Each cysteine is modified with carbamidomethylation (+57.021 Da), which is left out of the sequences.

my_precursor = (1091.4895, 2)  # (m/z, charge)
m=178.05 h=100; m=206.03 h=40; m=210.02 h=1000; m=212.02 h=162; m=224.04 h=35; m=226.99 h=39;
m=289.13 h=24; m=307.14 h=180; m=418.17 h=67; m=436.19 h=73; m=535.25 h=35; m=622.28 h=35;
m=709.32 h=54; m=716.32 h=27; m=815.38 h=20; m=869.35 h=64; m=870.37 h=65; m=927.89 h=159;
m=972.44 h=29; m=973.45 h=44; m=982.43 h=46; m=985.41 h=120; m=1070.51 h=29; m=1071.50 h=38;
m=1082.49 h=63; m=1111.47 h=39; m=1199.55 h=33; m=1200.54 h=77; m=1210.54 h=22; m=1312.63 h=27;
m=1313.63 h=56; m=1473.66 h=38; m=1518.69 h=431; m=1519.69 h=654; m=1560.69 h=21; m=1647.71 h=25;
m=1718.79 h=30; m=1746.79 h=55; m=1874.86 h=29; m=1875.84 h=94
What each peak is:
* 307.14 = y2 +CK
* 436.19 = y3 +E
* 535.25 = y4 +V
* 622.28 = y5 +S
* 709.32 = y6 +S
* 869.35 = y7 +C
* 982.43 = y8 +L
* 1111.47 = y9 +E
* 1210.54 = y10 +V
* 870.37 = y14^2+
* 927.89 = y15^2+ +D
* 985.41 = y16^2+ +N[Deamidated]
* 972.44 = b8
* 1071.50 = b9 +V
* 1200.54 = b10 +E
* 1313.63 = b11 +L
* 1473.66 = b12 +C
* 1560.69 = b13 +S
* 1647.71 = b14 +S
* 1746.79 = b15 +V
* 1875.84 = b16 +E
* 289.13 = y2-H2O
* 418.17 = y3-H2O
* 1718.79 = a15
* 1082.49 = p-H2O^2+
Suggested sequence: VLN[Deamidated]DRDEEVELCSSVECK
Estimated probability: 0.99
Formula: C87H144N24O37S2
Precursor error: +3.6 ppm
Explained intensity: 36%
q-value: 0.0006
Precursor neutral mass: 2180.964 Da

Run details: Organisms in this study: Homo sapiens and Mus musculus. Peptides were produced with trypsin as the protease. The experiment used Q Exactive as its mass spectrometer.